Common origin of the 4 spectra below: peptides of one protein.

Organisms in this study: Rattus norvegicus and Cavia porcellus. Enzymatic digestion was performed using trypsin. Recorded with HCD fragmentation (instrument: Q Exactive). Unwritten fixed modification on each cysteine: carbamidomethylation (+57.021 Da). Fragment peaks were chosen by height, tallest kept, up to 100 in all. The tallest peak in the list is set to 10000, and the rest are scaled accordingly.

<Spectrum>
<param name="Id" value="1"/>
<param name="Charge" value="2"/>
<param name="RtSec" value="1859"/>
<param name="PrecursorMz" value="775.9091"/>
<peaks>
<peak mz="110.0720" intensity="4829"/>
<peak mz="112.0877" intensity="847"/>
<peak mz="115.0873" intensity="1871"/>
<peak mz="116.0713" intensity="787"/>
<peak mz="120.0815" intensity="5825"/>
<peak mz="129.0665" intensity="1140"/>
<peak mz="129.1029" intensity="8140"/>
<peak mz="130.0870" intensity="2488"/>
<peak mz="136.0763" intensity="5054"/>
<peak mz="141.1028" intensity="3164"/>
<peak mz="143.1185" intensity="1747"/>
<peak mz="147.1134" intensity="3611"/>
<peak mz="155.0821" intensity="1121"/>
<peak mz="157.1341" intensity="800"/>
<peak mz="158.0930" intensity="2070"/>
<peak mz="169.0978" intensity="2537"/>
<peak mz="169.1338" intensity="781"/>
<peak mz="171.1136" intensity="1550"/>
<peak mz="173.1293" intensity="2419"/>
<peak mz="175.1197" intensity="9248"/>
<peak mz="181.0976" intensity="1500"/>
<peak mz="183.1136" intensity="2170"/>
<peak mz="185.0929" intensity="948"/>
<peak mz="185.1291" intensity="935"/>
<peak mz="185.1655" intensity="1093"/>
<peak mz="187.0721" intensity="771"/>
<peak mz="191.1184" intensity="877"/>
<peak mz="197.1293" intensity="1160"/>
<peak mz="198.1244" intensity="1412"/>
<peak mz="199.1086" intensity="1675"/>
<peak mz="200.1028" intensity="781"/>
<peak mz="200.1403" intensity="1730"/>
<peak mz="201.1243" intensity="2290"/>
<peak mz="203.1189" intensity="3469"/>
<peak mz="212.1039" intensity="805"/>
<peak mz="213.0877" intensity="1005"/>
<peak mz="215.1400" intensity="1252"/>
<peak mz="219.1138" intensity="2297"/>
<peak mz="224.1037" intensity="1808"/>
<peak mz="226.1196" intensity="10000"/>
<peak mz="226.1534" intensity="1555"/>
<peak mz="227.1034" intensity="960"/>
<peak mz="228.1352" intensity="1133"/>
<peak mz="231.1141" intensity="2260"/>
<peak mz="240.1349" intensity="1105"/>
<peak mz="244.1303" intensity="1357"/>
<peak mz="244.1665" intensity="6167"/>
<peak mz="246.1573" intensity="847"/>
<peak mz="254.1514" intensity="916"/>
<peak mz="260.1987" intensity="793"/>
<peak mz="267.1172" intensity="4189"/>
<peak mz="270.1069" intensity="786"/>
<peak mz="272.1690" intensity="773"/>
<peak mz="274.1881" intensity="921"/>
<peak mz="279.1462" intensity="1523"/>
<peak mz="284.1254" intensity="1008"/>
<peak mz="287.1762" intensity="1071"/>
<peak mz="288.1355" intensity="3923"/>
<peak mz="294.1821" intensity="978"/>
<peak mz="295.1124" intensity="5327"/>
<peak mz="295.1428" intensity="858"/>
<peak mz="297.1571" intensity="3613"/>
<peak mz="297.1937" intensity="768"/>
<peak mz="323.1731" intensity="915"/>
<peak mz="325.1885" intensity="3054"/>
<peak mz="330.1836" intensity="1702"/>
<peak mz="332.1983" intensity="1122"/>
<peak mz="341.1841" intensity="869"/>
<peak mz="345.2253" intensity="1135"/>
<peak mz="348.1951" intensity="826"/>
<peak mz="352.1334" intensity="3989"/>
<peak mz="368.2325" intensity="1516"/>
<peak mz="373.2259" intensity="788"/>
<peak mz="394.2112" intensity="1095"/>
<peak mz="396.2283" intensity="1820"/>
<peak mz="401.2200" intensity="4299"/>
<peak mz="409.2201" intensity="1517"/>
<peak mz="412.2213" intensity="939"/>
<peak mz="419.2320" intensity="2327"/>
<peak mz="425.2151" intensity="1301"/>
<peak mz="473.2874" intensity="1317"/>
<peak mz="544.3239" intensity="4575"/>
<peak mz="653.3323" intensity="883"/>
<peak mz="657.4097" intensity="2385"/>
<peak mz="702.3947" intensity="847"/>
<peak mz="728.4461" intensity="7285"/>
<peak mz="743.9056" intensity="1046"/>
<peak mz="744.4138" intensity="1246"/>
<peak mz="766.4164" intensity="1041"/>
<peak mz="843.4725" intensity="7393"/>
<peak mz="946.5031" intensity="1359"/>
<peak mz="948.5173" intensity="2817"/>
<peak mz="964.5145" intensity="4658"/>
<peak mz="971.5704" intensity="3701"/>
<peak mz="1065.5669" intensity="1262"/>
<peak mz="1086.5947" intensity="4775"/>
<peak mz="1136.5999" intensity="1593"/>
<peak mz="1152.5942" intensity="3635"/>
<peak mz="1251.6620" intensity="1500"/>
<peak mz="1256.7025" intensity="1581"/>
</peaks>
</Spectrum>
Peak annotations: 175.1197 y1 +R, 274.1881 y2 +V, 345.2253 y3 +A, 473.2874 y4 +Q, 544.3239 y5 +A, 657.4097 y6 +I, 728.4461 y7 +A, 843.4725 y8 +D, 971.5704 y9 +K, 1086.5947 y10 +D, 1256.7025 y12 +GI, 702.3947 y13(2+) +F, 295.1124 b2 +M[+15.9949]F, 352.1334 b3 +G, 158.0930 y1-NH3, 231.1141 b2-CH4SO, 288.1355 b3-CH4SO, 401.2200 b4-CH4SO, 267.1172 a2, 743.9056 prec-CH4SO(2+), 112.0877 imm R-NH3, 120.0815 imm F, 744.4138 prec-CH4SO(2+) isotope
Sequence: M[+15.9949]FGIDKDAIAQAVR (confidence 99%)

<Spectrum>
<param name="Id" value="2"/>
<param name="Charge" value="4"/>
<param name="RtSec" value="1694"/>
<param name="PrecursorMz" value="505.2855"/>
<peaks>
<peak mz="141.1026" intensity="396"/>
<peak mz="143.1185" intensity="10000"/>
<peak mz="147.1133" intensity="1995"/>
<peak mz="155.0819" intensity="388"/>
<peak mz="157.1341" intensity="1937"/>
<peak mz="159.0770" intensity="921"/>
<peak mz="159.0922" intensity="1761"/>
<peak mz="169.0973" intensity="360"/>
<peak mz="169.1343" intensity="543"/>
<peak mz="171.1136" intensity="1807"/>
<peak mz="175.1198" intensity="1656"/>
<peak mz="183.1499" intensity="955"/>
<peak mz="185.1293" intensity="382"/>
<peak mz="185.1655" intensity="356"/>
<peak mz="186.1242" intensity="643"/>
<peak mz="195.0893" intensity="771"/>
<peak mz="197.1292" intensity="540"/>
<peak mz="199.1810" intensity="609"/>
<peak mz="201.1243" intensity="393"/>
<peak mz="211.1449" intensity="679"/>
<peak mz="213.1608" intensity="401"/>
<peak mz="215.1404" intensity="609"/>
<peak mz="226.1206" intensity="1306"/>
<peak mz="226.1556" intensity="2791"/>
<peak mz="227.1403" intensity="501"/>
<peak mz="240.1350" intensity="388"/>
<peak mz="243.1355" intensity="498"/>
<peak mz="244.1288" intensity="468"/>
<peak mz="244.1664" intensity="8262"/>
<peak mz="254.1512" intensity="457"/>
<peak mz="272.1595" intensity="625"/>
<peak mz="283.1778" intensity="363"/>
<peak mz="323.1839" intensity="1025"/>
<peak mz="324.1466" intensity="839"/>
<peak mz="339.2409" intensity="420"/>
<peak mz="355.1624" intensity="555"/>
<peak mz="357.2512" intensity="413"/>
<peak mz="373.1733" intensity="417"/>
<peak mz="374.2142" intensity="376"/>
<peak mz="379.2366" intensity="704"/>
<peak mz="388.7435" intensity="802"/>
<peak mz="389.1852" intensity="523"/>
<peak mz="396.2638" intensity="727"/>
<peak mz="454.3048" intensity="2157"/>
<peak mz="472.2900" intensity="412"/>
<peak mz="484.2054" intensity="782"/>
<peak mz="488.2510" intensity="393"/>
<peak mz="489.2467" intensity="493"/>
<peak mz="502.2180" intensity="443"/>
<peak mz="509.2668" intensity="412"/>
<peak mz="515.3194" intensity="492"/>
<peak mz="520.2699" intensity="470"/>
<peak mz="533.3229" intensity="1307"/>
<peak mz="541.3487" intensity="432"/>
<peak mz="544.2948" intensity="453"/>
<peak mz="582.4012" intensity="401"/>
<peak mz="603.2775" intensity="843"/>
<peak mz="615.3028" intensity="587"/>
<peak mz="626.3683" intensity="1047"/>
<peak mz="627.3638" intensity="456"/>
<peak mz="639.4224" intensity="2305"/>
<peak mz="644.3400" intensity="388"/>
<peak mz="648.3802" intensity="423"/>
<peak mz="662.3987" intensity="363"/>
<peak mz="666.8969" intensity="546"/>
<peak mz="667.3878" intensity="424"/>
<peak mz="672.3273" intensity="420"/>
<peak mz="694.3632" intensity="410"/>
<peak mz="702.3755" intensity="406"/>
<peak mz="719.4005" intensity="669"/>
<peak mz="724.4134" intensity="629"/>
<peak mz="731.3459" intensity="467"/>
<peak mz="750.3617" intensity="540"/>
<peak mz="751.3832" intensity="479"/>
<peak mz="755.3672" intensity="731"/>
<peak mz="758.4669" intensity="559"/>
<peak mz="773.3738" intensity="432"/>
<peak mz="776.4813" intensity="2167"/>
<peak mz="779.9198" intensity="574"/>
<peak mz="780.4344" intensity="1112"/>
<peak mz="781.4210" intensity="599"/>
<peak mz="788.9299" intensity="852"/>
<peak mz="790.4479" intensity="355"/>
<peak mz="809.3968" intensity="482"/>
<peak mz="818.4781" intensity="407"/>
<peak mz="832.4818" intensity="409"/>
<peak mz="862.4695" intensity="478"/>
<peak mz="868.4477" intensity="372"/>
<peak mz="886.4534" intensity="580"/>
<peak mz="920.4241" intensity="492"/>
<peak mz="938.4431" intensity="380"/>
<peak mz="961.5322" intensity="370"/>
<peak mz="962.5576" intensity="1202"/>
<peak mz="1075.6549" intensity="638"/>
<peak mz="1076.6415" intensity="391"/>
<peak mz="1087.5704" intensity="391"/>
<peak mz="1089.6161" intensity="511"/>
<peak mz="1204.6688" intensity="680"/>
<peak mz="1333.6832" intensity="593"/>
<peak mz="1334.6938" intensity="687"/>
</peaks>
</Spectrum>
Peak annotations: 147.1133 y1 +K, 244.1664 y2 +P, 357.2512 y3 +L, 454.3048 y4 +P, 582.4012 y5 +K, 639.4224 y6 +G, 776.4813 y7 +H, 388.7435 y7(2+), 962.5576 y8 +W, 1075.6549 y9 +L, 666.8969 y11(2+) +KE, 724.4134 y12(2+) +D, 788.9299 y13(2+) +E, 171.1136 b2 +GI, 272.1595 b3 +T, 226.1556 y2-H2O, 227.1403 y2-NH3, 339.2409 y3-H2O, 779.9198 y13-H2O(2+), 254.1512 b3-H2O, 520.2699 b10-NH3(2+), 143.1185 a2, 159.0770 internal-TG, 183.1499 internal-PL-CO, 186.1242 internal-GK, 195.0893 internal-HG, 197.1292 internal-IT-H2O, 211.1449 internal-PL, 215.1404 internal-IT, 243.1355 internal-IE, 244.1288 internal-DK, 283.1778 internal-GKP, 323.1839 internal-HGK, 324.1466 internal-WH, 355.1624 internal-EDK-H2O, 373.1733 internal-EDK, 396.2638 internal-GKPL, 502.2180 internal-EDKE, 509.2668 internal-WHGK, 159.0922 imm W
Sequence: GITGIEDKELWHGKPLPK (confidence 99%)

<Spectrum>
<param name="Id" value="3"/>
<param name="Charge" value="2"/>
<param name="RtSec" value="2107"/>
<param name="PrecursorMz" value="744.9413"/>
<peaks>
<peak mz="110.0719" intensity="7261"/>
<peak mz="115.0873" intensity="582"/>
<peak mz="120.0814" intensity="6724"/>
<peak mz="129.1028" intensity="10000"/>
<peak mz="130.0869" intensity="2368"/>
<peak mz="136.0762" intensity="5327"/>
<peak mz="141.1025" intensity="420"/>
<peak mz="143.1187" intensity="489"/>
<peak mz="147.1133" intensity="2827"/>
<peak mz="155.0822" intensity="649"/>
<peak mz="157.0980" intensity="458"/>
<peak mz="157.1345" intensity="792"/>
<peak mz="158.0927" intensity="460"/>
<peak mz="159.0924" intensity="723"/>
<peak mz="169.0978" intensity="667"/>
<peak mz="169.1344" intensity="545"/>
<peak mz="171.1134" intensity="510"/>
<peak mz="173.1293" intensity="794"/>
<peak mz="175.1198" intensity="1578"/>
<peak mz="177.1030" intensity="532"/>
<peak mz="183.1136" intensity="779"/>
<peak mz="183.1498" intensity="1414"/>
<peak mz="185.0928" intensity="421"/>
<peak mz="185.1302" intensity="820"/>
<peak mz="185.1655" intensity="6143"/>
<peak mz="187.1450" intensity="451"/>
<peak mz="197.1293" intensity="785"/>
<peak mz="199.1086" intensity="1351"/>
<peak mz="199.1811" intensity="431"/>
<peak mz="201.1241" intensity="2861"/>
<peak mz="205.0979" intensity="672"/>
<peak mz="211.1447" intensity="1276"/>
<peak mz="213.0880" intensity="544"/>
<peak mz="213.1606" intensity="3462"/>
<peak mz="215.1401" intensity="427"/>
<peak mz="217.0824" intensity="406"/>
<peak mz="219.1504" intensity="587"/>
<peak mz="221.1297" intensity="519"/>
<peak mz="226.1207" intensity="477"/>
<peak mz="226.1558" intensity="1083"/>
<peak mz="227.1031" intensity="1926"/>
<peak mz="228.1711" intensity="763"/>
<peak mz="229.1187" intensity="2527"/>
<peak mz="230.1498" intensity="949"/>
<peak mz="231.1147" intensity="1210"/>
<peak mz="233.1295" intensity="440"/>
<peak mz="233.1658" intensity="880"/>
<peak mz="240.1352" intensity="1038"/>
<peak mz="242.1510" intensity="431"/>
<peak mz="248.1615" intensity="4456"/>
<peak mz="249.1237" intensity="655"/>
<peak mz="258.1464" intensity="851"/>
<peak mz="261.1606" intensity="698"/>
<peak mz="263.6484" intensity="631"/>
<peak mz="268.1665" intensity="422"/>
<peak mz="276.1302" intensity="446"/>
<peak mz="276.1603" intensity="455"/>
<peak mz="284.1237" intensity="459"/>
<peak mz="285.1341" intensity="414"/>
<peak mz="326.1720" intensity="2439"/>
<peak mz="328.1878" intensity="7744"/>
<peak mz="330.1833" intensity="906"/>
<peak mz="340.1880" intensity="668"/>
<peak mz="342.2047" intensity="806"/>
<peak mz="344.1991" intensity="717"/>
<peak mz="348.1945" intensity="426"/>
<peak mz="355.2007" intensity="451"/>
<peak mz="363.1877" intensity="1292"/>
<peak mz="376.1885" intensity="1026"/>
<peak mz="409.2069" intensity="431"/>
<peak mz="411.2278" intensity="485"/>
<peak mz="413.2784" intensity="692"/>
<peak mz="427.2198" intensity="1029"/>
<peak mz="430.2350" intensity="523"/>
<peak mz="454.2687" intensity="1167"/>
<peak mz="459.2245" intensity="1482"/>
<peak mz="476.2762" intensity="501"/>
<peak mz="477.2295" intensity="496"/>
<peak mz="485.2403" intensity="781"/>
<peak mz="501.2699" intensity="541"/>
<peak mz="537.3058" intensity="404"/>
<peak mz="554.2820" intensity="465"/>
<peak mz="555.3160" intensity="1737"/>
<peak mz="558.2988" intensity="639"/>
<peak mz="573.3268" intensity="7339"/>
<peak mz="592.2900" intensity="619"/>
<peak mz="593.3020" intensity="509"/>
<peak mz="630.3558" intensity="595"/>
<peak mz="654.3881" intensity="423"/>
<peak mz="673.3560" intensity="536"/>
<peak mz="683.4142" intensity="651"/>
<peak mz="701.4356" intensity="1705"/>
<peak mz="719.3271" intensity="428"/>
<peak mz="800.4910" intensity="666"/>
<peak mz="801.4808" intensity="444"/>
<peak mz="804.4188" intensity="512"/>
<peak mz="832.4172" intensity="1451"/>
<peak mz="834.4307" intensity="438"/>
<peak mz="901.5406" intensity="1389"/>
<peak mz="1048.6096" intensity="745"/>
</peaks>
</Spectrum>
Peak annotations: 147.1133 y1 +K, 248.1615 y2 +T, 363.1877 y3 +D, 476.2762 y4 +L, 573.3268 y5 +P, 800.4910 y7 +VK, 901.5406 y8 +T, 1048.6096 y9 +F, 213.1606 b2 +VL, 328.1878 b3 +D, 129.1028 y1-H2O, 130.0869 y1-NH3, 230.1498 y2-H2O, 555.3160 y5-H2O, 683.4142 y6-H2O, 630.3558 y11-NH3(2+), 185.1655 a2, 326.1720 internal-PLD, 330.1833 internal-FTV-H2O, 342.2047 internal-LDL, 348.1945 internal-FTV, 376.1885 internal-DLF, 427.2198 internal-PLDT, 454.2687 internal-KPLD, 120.0814 imm F
Sequence: VLDLFTVKPLDTK (confidence 99%)

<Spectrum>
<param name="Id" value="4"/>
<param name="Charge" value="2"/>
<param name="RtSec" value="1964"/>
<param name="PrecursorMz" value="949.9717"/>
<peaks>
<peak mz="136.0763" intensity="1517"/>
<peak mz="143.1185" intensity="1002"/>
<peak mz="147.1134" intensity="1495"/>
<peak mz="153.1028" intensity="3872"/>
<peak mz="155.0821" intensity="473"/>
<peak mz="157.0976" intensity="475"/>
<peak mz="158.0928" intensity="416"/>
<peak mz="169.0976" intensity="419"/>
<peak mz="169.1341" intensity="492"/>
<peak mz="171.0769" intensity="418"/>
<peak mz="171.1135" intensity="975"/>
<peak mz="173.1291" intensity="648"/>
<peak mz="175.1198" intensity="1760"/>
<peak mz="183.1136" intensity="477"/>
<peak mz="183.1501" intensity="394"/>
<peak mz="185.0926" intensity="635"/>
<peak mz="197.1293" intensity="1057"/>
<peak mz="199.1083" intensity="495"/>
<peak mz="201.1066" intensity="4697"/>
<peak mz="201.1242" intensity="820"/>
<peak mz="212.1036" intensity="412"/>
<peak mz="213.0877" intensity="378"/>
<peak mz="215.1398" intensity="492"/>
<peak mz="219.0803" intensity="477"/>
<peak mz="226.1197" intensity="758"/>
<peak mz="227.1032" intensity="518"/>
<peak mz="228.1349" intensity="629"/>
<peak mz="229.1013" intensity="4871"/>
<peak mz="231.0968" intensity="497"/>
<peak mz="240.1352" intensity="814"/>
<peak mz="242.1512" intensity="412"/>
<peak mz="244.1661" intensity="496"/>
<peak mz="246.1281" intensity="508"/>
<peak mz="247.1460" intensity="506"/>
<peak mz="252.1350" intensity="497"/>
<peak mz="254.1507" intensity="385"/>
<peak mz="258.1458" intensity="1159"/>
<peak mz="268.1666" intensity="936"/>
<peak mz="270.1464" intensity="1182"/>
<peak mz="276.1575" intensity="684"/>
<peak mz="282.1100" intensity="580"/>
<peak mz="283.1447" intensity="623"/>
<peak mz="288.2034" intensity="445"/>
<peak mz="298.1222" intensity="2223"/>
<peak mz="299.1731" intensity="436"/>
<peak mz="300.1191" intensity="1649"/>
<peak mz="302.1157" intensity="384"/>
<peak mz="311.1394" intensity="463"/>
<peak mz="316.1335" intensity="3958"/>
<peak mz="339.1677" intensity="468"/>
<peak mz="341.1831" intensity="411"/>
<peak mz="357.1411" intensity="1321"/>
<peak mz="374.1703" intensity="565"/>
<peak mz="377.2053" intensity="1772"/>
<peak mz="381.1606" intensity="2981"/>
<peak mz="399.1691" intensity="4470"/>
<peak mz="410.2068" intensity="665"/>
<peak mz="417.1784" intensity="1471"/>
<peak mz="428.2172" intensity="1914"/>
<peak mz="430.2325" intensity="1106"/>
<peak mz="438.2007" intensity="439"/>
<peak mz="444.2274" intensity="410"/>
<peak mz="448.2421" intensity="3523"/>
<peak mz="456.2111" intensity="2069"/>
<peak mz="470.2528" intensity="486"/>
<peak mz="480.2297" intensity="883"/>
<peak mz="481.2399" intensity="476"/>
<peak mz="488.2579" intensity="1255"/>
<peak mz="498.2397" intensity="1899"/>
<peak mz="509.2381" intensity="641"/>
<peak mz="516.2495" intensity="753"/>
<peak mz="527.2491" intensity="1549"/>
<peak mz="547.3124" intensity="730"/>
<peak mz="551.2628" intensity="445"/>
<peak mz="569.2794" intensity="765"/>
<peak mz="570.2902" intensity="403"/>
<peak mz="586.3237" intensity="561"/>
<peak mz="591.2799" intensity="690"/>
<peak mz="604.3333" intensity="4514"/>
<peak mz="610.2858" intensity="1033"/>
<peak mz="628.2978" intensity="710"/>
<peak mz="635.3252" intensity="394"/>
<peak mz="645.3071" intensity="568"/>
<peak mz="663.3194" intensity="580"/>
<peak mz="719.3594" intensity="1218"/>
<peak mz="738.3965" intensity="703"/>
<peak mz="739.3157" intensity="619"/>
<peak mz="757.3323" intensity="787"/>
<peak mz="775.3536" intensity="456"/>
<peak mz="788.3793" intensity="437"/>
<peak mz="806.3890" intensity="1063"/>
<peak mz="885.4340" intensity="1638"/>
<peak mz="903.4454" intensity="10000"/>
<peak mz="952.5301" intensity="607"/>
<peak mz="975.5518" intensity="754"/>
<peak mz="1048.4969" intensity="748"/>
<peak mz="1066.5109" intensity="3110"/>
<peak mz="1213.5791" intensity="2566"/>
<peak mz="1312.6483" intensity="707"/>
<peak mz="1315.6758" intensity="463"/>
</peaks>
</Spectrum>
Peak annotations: 147.1134 y1 +K, 276.1575 y2 +E, 377.2053 y3 +T, 448.2421 y4 +A, 547.3124 y5 +V, 604.3333 y6 +G, 719.3594 y7 +D, 806.3890 y8 +S, 903.4454 y9 +P, 1066.5109 y10 +Y, 1213.5791 y11 +F, 1312.6483 y12 +V, 171.1135 b2 +AV, 268.1666 b3 +P, 258.1458 y2-H2O, 430.2325 y4-H2O, 586.3237 y6-H2O, 788.3793 y8-H2O, 885.4340 y9-H2O, 1048.4969 y10-H2O, 153.1028 b2-H2O, 569.2794 b6-H2O, 143.1185 a2, 228.1349 internal-GVA, 282.1100 internal-PSD-H2O, 298.1222 internal-PMS-H2O, 300.1191 internal-PSD, 316.1335 internal-PMS, 357.1411 internal-PSDG, 410.2068 internal-VFY, 456.2111 internal-PSDGV, 516.2495 internal-PMSTV, 527.2491 internal-PSDGVA, 663.3194 internal-PMSTVF, 136.0763 imm Y
Sequence: AVPMSTVFYPSDGVATEK (confidence 99%)

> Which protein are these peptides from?
transketolase (TKT, H0UT42, Cavia porcellus).

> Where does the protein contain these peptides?
GITGIEDKELWHGKPLPK (216-233), AVPMSTVFYPSDGVATEK (408-425), VLDLFTVKPLDTK (500-512), MFGIDKDAIAQAVR (573-586).

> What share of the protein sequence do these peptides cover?
11% of the sequence (63 out of 592 residues).